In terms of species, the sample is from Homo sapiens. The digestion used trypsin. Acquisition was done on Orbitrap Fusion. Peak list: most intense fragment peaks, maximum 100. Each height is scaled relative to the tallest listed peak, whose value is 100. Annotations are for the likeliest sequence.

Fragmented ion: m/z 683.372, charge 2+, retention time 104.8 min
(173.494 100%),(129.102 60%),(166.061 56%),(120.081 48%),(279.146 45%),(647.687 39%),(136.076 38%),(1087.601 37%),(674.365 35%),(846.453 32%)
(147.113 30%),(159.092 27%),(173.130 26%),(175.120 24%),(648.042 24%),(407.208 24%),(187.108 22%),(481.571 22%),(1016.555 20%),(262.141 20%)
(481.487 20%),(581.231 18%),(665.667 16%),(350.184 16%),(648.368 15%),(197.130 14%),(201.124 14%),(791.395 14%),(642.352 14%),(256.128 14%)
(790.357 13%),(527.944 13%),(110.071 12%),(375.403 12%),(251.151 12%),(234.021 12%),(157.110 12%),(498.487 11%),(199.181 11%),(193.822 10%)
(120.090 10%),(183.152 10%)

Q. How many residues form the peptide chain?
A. Length: 13 residues.

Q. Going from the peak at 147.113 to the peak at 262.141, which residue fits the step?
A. The observed gap, 115.028, agrees with the residue mass of aspartate (D), 115.027.

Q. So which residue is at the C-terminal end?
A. Lysine (K)

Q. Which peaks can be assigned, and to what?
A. 147.113 is y1, 262.141 is y2, 846.453 is y8, 1016.555 is y10, 1087.601 is y11, 166.061 is b1, 279.146 is b2, 350.184 is b3, 407.208 is b4, 129.102 is y1-H2O, 251.151 is a2, 674.365 is precursor-H2O++, 110.071 is imm H

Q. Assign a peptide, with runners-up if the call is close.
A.
1) (fo)-HLAGLGLTEAIDK, probability 0.85